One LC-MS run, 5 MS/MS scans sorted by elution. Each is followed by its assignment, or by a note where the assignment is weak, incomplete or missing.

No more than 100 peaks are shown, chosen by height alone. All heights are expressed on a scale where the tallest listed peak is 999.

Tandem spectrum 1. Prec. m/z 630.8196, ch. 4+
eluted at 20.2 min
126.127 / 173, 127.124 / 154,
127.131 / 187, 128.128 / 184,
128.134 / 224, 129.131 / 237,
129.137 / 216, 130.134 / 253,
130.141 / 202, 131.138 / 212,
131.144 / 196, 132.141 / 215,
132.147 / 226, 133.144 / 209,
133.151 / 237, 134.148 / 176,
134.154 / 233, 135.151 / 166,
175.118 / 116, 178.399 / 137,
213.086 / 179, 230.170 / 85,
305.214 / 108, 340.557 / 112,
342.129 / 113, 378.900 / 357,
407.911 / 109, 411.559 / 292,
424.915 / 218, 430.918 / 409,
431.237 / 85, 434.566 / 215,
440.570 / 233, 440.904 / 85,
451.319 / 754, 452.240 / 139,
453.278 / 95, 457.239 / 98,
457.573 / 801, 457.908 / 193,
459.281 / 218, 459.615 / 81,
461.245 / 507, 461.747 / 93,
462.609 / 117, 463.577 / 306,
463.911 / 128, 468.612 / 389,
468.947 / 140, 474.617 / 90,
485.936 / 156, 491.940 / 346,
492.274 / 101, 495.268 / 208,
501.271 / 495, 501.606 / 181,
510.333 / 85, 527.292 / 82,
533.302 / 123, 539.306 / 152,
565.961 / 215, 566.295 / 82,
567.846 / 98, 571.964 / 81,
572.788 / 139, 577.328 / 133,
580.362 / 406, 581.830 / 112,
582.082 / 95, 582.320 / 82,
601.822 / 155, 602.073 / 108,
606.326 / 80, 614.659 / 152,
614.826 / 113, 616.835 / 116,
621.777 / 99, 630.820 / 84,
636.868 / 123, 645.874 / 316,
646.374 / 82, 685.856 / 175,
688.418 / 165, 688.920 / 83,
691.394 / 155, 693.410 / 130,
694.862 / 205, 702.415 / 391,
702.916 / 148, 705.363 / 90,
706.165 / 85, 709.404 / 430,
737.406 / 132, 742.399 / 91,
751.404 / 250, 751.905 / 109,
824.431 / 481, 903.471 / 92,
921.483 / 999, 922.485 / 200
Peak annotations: 451.319 -> y1, 580.362 -> y2, 709.404 -> y3, 824.431 -> y4, 921.483 -> y5, 461.245 -> y5^2, 616.835 -> b5^2, 411.559 -> b5^3, 440.570 -> b6^3, 691.394 -> y3-18, 903.471 -> y5-18, 452.240 -> y5-18^2, 510.333 -> b4-98^2, 567.846 -> b5-98^2, 694.862 -> b7-98^2, 751.404 -> b8-98^2, 606.326 -> parent-98^4, 630.820 -> parent^4, 342.129 -> internal PDE, 305.214 -> intact tag, 126.127 -> reporter, 127.124 -> reporter, 127.131 -> reporter, 128.128 -> reporter, 128.134 -> reporter, 129.131 -> reporter, 129.137 -> reporter, 130.134 -> reporter, 130.141 -> reporter, 131.138 -> reporter, 131.144 -> reporter, 132.141 -> reporter, 132.147 -> reporter, 133.144 -> reporter, 133.151 -> reporter, 134.148 -> reporter, 134.154 -> reporter, 135.151 -> reporter, 440.904 -> b6^3 M+1, 461.747 -> y5^2 M+1, 751.905 -> b8-98^2 M+1, 922.485 -> y5 M+1
Proposed peptide: [TMTpro]-RK[TMTpro]GS[Phospho]DSS[Phospho]IPDEEK[TMTpro] (prob. 0.65); or [TMTpro]-RK[TMTpro]GS[Phospho]DS[Phospho]SIPDEEK[TMTpro] (prob. 0.35)
Protein match: Probable JmjC domain-containing histone demethylation protein 2C (JMJD1C, Q15652)

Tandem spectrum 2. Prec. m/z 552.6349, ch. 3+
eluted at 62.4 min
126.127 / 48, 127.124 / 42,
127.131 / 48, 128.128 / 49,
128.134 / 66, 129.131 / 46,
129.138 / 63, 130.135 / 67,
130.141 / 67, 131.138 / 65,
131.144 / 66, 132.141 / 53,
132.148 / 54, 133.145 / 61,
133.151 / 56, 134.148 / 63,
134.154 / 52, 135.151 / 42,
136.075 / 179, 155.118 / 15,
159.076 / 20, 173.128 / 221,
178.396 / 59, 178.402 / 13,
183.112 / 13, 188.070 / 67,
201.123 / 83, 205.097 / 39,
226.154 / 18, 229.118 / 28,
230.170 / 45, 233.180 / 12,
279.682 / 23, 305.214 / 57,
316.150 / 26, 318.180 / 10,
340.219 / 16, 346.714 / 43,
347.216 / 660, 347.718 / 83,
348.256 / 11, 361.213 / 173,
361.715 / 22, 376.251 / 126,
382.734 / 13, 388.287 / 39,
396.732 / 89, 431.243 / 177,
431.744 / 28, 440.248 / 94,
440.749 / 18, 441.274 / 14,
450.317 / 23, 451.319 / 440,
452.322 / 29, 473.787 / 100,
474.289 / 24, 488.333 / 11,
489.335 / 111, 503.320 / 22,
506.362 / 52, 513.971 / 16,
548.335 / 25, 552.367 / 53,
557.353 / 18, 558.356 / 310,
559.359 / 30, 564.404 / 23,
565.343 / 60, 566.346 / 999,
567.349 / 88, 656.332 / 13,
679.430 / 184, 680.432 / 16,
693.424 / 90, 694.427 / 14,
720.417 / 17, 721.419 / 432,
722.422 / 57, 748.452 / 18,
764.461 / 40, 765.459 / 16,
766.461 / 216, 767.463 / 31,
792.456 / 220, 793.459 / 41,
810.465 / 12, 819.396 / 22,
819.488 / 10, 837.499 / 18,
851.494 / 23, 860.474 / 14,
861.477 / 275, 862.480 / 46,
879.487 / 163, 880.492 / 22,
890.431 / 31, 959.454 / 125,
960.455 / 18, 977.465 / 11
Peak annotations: 451.319 -> y1, 566.346 -> y2, 679.430 -> y3, 340.219 -> y3^2, 766.461 -> y4, 837.499 -> y5, 376.251 -> b1, 489.335 -> b2, 656.332 -> b3, 819.396 -> b4, 890.431 -> b5, 977.465 -> b6, 548.335 -> y2-18, 748.452 -> y4-18, 819.488 -> y5-18, 558.356 -> b3-98, 721.419 -> b4-98, 792.456 -> b5-98, 879.487 -> b6-98, 959.454 -> b6-18, 348.256 -> a1, 159.076 -> internal AS, 173.128 -> internal SL-28, 183.112 -> internal SL-18, 201.123 -> internal SL, 229.118 -> internal LD, 316.150 -> internal SLD, 136.075 -> immonium Y, 305.214 -> intact tag, 126.127 -> reporter, 127.124 -> reporter, 127.131 -> reporter, 128.128 -> reporter, 128.134 -> reporter, 129.131 -> reporter, 129.138 -> reporter, 130.135 -> reporter, 130.141 -> reporter, 131.138 -> reporter, 131.144 -> reporter, 132.141 -> reporter, 132.148 -> reporter, 133.145 -> reporter, 133.151 -> reporter, 134.148 -> reporter, 134.154 -> reporter, 135.151 -> reporter, 452.322 -> y1 M+1, 559.359 -> b3-98 M+1, 567.349 -> y2 M+1, 680.432 -> y3 M+1, 722.422 -> b4-98 M+1, 767.463 -> y4 M+1, 793.459 -> b5-98 M+1, 880.492 -> b6-98 M+1, 960.455 -> b6-18 M+1
Proposed peptide: [TMTpro]-ALS[Phospho]YASLDK[TMTpro] (prob. 0.99)
PTMs: a TMTpro tag on the N-terminus, phosphorylation on S3 and a TMTpro tag on K9
Monoisotopic mass: 1654.8828 Da
Share of listed intensity explained: 67%
Bonds covered: 8 of 8
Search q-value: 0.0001
Protein match: Rapamycin-insensitive companion of mTOR (RICTOR, Q6R327)

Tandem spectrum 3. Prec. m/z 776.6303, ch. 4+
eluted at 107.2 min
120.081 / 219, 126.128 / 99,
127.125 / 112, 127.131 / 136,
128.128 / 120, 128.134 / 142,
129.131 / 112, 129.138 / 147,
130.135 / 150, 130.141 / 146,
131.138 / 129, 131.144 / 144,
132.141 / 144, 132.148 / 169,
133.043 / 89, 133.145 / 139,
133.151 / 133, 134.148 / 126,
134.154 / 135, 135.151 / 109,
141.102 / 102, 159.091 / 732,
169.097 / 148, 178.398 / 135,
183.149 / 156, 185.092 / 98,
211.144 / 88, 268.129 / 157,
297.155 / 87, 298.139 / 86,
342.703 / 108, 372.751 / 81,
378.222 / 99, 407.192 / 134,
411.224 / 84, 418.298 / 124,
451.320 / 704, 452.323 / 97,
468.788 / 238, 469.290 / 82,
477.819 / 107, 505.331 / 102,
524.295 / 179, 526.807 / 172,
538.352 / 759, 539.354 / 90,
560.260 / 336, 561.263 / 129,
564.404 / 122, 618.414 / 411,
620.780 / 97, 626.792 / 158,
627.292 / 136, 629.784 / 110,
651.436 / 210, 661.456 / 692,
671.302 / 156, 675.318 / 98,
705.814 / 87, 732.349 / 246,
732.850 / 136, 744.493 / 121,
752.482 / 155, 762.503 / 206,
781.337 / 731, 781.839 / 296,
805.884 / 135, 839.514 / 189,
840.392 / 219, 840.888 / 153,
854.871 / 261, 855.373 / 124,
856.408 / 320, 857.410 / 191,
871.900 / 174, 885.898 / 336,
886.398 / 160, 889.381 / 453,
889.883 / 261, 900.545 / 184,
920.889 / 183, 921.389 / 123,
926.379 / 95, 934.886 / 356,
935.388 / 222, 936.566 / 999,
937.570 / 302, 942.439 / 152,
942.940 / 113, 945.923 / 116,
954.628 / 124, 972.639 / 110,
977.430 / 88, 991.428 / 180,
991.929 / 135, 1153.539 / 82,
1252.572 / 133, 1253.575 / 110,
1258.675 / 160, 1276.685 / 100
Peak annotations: 451.320 -> y1, 538.352 -> y2, 651.436 -> y3, 752.482 -> y4, 839.514 -> y5, 936.566 -> y6, 468.788 -> y6^2, 629.784 -> b8^2, 781.337 -> b11^2, 854.871 -> b12^2, 934.886 -> b13^2, 991.428 -> b14^2, 620.780 -> b8-18^2, 671.302 -> b9-18^2, 732.349 -> b11-98^2, 805.884 -> b12-98^2, 885.898 -> b13-98^2, 926.379 -> b13-17^2, 942.439 -> b14-98^2, 185.092 -> internal PS, 120.081 -> immonium F, 133.043 -> immonium C(cam), 159.091 -> immonium W, 126.128 -> reporter, 127.125 -> reporter, 127.131 -> reporter, 128.128 -> reporter, 128.134 -> reporter, 129.131 -> reporter, 129.138 -> reporter, 130.135 -> reporter, 130.141 -> reporter, 131.138 -> reporter, 131.144 -> reporter, 132.141 -> reporter, 132.148 -> reporter, 133.145 -> reporter, 133.151 -> reporter, 134.148 -> reporter, 134.154 -> reporter, 135.151 -> reporter, 452.323 -> y1 M+1, 469.290 -> y6^2 M+1, 539.354 -> y2 M+1, 732.850 -> b11-98^2 M+1, 781.839 -> b11^2 M+1, 855.373 -> b12^2 M+1, 886.398 -> b13-98^2 M+1, 935.388 -> b13^2 M+1, 937.570 -> y6 M+1, 942.940 -> b14-98^2 M+1, 991.929 -> b14^2 M+1
Proposed peptide: [TMTpro]-RISDDDT[Phospho]ATSDFC[Carbamidomethyl]LWPSTLSK[TMTpro] (prob. 0.40); or [TMTpro]-RISDDDTATS[Phospho]DFC[Carbamidomethyl]LWPSTLSK[TMTpro] (prob. 0.25); or [TMTpro]-RIS[Phospho]DDDTATSDFC[Carbamidomethyl]LWPSTLSK[TMTpro] (prob. 0.20); or [TMTpro]-RISDDDTAT[Phospho]SDFC[Carbamidomethyl]LWPSTLSK[TMTpro] (prob. 0.10)
Protein match: Runt-related transcription factor 2 (RUNX2, Q13950)

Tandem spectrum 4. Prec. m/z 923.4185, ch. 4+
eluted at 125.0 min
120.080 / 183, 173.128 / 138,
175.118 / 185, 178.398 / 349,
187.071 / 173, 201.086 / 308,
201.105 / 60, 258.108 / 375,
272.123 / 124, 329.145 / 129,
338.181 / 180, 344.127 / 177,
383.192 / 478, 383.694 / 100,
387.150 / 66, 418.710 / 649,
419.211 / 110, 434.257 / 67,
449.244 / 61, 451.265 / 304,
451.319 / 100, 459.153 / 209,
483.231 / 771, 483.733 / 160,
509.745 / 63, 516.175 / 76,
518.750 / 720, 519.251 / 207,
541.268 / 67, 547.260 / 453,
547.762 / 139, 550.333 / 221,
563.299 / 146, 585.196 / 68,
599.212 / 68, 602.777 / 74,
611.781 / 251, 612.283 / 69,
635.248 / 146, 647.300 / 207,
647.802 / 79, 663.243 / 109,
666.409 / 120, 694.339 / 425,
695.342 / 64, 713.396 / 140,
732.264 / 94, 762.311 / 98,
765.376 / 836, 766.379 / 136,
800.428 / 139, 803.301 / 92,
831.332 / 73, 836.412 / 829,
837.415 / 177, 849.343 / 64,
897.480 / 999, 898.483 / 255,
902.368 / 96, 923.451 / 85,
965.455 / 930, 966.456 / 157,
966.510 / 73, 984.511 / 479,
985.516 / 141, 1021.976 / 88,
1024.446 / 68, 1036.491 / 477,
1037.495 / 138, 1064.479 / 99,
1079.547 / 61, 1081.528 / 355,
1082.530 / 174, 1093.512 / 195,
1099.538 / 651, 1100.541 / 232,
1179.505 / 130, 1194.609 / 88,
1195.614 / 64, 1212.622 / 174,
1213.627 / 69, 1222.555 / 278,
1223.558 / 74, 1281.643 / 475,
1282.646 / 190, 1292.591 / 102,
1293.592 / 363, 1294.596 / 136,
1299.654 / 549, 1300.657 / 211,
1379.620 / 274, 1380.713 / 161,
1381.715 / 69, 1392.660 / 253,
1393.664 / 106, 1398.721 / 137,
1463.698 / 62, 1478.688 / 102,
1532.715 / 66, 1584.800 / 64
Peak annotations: 175.118 -> y1, 338.181 -> y2, 451.265 -> y3, 550.333 -> y4, 713.396 -> y5, 800.428 -> y6, 897.480 -> y7, 449.244 -> y7^2, 1064.479 -> y8, 1179.505 -> y9, 1292.591 -> y10, 1379.620 -> y11, 1478.688 -> y12, 434.257 -> b1, 563.299 -> b2, 694.339 -> b3, 765.376 -> b4, 836.412 -> b5, 965.455 -> b6, 1036.491 -> b7, 1093.512 -> b8, 1222.555 -> b9, 1293.592 -> b10, 1392.660 -> b11, 1463.698 -> b12, 966.510 -> y8-98, 1081.528 -> y9-98, 541.268 -> y9-98^2, 1194.609 -> y10-98, 1281.643 -> y11-98, 1380.713 -> y12-98, 1584.800 -> y14-98, 1021.976 -> y18-98^2, 1532.715 -> b13-18, 187.071 -> internal GE, 201.086 -> internal AE, 258.108 -> internal EAG, 272.123 -> internal AAE, 329.145 -> internal AEAG, 344.127 -> internal PMD, 387.150 -> internal EAGE, 459.153 -> internal PMDD, 516.175 -> internal PMDDG, 663.243 -> internal PMDDGF, 120.080 -> immonium F, 695.342 -> b3 M+1, 766.379 -> b4 M+1, 837.415 -> b5 M+1, 898.483 -> y7 M+1, 966.456 -> b6 M+1, 1037.495 -> b7 M+1, 1082.530 -> y9-98 M+1, 1195.614 -> y10-98 M+1, 1223.558 -> b9 M+1, 1282.646 -> y11-98 M+1, 1294.596 -> b10 M+1, 1381.715 -> y12-98 M+1, 1393.664 -> b11 M+1
Proposed peptide: [TMTpro]-EEMAAEAGEAVASPMDDGFVSLDS[Phospho]PSYVLYR (prob. 0.95)
PTMs: a TMTpro tag on the N-terminus and phosphorylation on S24
Monoisotopic mass: 3689.6479 Da
Share of listed intensity explained: 59%
Bonds covered: 24 of 30
Protein match: Protein farnesyltransferase/geranylgeranyltransferase type-1 subunit alpha (FNTA, P49354)

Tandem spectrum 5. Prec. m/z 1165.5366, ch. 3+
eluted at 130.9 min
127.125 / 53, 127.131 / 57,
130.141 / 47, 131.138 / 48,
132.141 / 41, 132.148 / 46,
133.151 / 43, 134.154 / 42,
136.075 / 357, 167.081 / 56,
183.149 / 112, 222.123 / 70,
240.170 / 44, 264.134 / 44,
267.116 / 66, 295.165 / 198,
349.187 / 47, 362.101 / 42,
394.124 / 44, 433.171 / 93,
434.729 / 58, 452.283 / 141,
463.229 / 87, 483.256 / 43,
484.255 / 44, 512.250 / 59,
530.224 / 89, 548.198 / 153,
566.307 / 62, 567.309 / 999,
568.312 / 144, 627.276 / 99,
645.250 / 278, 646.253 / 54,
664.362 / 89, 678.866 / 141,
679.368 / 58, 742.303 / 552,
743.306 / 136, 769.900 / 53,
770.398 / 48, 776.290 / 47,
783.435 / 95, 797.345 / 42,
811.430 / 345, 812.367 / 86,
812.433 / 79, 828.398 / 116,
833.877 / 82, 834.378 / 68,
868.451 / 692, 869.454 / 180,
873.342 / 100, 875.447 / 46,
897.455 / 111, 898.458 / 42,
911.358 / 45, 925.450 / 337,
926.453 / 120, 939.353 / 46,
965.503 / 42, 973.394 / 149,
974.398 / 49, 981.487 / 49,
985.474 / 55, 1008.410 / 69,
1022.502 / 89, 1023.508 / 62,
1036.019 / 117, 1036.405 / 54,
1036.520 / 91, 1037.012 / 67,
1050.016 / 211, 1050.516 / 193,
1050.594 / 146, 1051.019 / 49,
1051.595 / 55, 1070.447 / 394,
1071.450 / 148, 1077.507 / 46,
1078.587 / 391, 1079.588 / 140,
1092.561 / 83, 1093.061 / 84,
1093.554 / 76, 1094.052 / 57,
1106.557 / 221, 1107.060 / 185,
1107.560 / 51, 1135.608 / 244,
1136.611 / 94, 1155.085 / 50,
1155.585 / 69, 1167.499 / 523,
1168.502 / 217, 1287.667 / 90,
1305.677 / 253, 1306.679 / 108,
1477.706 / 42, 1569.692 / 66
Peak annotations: 295.165 -> y2, 973.394 -> y8, 1070.447 -> y9, 1167.499 -> y10, 452.283 -> b1, 567.309 -> b2, 664.362 -> b3, 811.430 -> b4, 868.451 -> b5, 965.503 -> b6, 1078.587 -> b7, 1135.608 -> b8, 1305.677 -> b10-98, 783.435 -> a4, 1050.594 -> a7, 349.187 -> internal PPGP, 362.101 -> internal DDM, 394.124 -> internal YDD, 433.171 -> internal PGYD, 463.229 -> internal PDHL, 512.250 -> internal PPPGY, 530.224 -> internal PPGYD, 548.198 -> internal PGYDD, 627.276 -> internal PPPGYD, 645.250 -> internal PPGYDD, 136.075 -> immonium Y, 127.125 -> reporter, 127.131 -> reporter, 130.141 -> reporter, 131.138 -> reporter, 132.141 -> reporter, 132.148 -> reporter, 133.151 -> reporter, 134.154 -> reporter, 568.312 -> b2 M+1, 646.253 -> internal PPGYDD M+1, 812.433 -> b4 M+1, 869.454 -> b5 M+1, 974.398 -> y8 M+1, 1051.595 -> a7 M+1, 1071.450 -> y9 M+1, 1079.588 -> b7 M+1, 1136.611 -> b8 M+1, 1168.502 -> y10 M+1, 1306.679 -> b10-98 M+1
Proposed peptide: [TMTpro]-FDPFGPIGTS[Phospho]PPGPNPDHLPPPGYDDMYL (prob. 0.99)
PTMs: a TMTpro tag on the N-terminus and phosphorylation on S10
Monoisotopic mass: 3493.5903 Da
Share of listed intensity explained: 60%
Bonds covered: 12 of 28
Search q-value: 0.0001
Protein match: Proteasome inhibitor PI31 subunit (PSMF1, Q92530)

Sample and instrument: Biological source: Homo sapiens. Sample conditions: extract: phosphopeptide enrichment (Fe-NTA). The protease used was trypsin. For these measurements the instrument was Orbitrap Fusion Lumos and fragmentation was done by HCD.